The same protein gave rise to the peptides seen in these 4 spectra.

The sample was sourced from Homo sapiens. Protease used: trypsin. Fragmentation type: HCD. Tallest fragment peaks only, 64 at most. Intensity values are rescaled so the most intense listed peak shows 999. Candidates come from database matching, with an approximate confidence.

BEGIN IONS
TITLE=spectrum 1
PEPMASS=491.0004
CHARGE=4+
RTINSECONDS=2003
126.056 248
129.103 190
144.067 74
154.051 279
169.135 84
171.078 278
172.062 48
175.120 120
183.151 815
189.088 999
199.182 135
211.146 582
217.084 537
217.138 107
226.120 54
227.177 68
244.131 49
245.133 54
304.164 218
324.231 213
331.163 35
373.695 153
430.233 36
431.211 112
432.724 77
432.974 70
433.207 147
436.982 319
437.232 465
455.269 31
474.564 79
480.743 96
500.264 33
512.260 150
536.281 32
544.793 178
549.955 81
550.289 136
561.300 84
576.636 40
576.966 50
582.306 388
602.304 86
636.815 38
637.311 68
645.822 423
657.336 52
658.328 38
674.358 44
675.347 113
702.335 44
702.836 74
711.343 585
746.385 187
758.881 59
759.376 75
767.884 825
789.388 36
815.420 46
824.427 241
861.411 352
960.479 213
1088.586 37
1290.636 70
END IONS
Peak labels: 175.120 (y1) | 304.164 (y2) | 433.207 (y3) | 561.300 (y4) | 675.347 (y5) | 746.385 (y6) | 373.695 (y6(2+)) | 861.411 (y7) | 431.211 (y7(2+)) | 960.479 (y8) | 480.743 (y8(2+)) | 1088.586 (y9) | 544.793 (y9(2+)) | 602.304 (y10(2+)) | 1290.636 (y11) | 645.822 (y11(2+)) | 711.343 (y12(2+)) | 474.564 (y12(3+)) | 767.884 (y13(2+)) | 512.260 (y13(3+)) | 824.427 (y14(2+)) | 549.955 (y14(3+)) | 582.306 (y15(3+)) | 436.982 (y15(4+)) | 217.084 (b2) | 657.336 (y5-18) | 536.281 (y9-17(2+)) | 636.815 (y11-18(2+)) | 637.311 (y11-17(2+)) | 702.335 (y12-18(2+)) | 702.836 (y12-17(2+)) | 758.881 (y13-18(2+)) | 759.376 (y13-17(2+)) | 815.420 (y14-18(2+)) | 189.088 (a2) | 183.151 (internal-PL-28) | 199.182 (internal-LL-28) | 211.146 (internal-PL) | 217.138 (internal-LM-28) | 227.177 (internal-LL) | 244.131 (internal-DK) | 245.133 (internal-LM) | 324.231 (internal-PLL) | 331.163 (internal-SDK) | 430.233 (internal-SDKV) | 455.269 (internal-PLLM) | 437.232 (y15(4+) M+1) | 550.289 (y14(3+) M+1)
Ranked matches:
- SEPLLMSDKVDANKEER (99%)

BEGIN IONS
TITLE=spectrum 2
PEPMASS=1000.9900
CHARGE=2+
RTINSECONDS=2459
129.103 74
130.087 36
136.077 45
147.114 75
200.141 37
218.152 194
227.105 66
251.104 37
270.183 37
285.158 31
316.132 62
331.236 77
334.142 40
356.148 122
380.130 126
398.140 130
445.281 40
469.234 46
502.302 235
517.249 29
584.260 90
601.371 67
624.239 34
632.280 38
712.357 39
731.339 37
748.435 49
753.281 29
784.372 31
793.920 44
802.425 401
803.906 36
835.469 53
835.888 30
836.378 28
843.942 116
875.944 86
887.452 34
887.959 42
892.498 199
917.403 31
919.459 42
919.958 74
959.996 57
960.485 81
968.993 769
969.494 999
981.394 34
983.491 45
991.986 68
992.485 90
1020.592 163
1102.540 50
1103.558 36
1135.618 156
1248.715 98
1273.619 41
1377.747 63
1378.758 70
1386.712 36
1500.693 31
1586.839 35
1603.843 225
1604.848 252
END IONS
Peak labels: 147.114 (y1) | 218.152 (y2) | 331.236 (y3) | 445.281 (y4) | 502.302 (y5) | 601.371 (y6) | 748.435 (y7) | 835.469 (y8) | 892.498 (y9) | 1020.592 (y10) | 1135.618 (y11) | 1248.715 (y12) | 1377.747 (y13) | 1603.843 (y15) | 802.425 (y15(2+)) | 875.944 (y16(2+)) | 919.459 (y17(2+)) | 251.104 (b2) | 398.140 (b3) | 624.239 (b5) | 753.281 (b6) | 981.394 (b8) | 129.103 (y1-18) | 130.087 (y1-17) | 200.141 (y2-18) | 793.920 (y15-17(2+)) | 843.942 (y16-64(2+)) | 334.142 (b3-64) | 380.130 (b3-18) | 968.993 (precursor-64(2+)) | 991.986 (precursor-18(2+)) | 992.485 (precursor-17(2+)) | 227.105 (internal-PE) | 285.158 (internal-GNI) | 356.148 (internal-PEE) | 469.234 (internal-PEEL) | 584.260 (internal-PEELD) | 712.357 (internal-PEELDK) | 136.077 (immonium Y) | 919.958 (y17(2+) M+1) | 969.494 (precursor-64(2+) M+1) | 1378.758 (y13 M+1) | 1604.848 (y15 M+1)
Ranked matches:
- YSM(+15.99)PEELDKGSFVGNIAK (99%)

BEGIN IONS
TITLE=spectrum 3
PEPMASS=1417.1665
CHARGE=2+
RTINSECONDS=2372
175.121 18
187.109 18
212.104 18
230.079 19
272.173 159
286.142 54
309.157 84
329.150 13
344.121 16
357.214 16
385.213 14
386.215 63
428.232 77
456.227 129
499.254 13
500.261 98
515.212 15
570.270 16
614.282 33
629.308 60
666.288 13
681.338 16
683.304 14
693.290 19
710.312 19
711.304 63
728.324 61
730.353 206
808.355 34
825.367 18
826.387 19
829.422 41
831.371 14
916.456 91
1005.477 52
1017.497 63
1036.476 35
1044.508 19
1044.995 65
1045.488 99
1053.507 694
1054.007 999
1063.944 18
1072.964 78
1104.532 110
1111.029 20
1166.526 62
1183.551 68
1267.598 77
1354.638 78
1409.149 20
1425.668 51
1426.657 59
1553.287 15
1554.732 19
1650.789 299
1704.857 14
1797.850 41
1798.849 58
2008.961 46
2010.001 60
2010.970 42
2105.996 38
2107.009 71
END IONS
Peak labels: 175.121 (y1) | 272.173 (y2) | 386.215 (y3) | 500.261 (y4) | 629.308 (y5) | 730.353 (y6) | 829.422 (y7) | 916.456 (y8) | 1017.497 (y9) | 1104.532 (y10) | 1267.598 (y11) | 1354.638 (y12) | 1425.668 (y13) | 1650.789 (y15) | 1797.850 (y16) | 2008.961 (y18) | 2105.996 (y19) | 1053.507 (y19(2+)) | 286.142 (b3) | 385.213 (b4) | 499.254 (b5) | 614.282 (b6) | 728.324 (b7) | 825.367 (b8) | 1036.476 (b10) | 1183.551 (b11) | 1044.508 (y19-18(2+)) | 1044.995 (y19-17(2+)) | 710.312 (b7-18) | 711.304 (b7-17) | 808.355 (b8-17) | 1166.526 (b11-17) | 357.214 (a4) | 187.109 (internal-SV) | 212.104 (internal-NP) | 230.079 (internal-ND) | 309.157 (internal-NPP) | 329.150 (internal-DVN) | 344.121 (internal-NDN) | 456.227 (internal-PPNF) | 681.338 (internal-PPNFPQ) | 1045.488 (y19-17(2+) M+1) | 1054.007 (y19(2+) M+1) | 1798.849 (y16 M+1) | 2107.009 (y19 M+1)
Ranked matches:
- VADVNDNPPNFPQASYSTSVTENNPR (99%)

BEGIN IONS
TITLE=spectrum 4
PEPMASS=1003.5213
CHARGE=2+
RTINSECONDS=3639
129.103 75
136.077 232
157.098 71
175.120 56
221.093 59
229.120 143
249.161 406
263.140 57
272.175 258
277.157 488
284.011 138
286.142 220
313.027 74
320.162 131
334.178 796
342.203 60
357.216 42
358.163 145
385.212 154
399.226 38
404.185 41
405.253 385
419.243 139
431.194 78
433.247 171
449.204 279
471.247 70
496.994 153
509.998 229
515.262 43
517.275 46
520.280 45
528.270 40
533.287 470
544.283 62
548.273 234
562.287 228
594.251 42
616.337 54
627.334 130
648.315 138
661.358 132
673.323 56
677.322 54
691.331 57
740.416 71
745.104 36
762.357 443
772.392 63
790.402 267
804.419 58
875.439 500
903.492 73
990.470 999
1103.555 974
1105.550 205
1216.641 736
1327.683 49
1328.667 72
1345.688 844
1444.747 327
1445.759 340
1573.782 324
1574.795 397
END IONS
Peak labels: 175.120 (y1) | 272.175 (y2) | 419.243 (y3) | 533.287 (y4) | 648.315 (y5) | 762.357 (y6) | 875.439 (y7) | 990.470 (y8) | 1103.555 (y9) | 1216.641 (y10) | 1345.688 (y11) | 1444.747 (y12) | 1573.782 (y13) | 277.157 (b2) | 334.178 (b3) | 433.247 (b4) | 562.287 (b5) | 661.358 (b6) | 790.402 (b7) | 903.492 (b8) | 1327.683 (y11-18) | 1328.667 (y11-17) | 544.283 (b5-18) | 772.392 (b7-18) | 249.161 (a2) | 405.253 (a4) | 129.103 (internal-GV-28) | 157.098 (internal-GV) | 221.093 (internal-YG) | 229.120 (internal-VE) | 286.142 (internal-GVE) | 320.162 (internal-YGV) | 342.203 (internal-VEI) | 358.163 (internal-EVE) | 385.212 (internal-GVEV) | 449.204 (internal-YGVE) | 471.247 (internal-EVEI) | 136.077 (immonium Y) | 1445.759 (y12 M+1) | 1574.795 (y13 M+1)
Ranked matches:
- IYGVEVEIIDINDNFPR (99%)

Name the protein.
Protocadherin gamma-A5 (PCDHGA5, Q9Y5G8).

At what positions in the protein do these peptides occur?
YSMPEELDKGSFVGNIAK (33-50), IYGVEVEIIDINDNFPR (116-132), VADVNDNPPNFPQASYSTSVTENNPR (442-467), SEPLLMSDKVDANKEER (788-804).

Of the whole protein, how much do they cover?
They cover 78 of 931 residues (8%).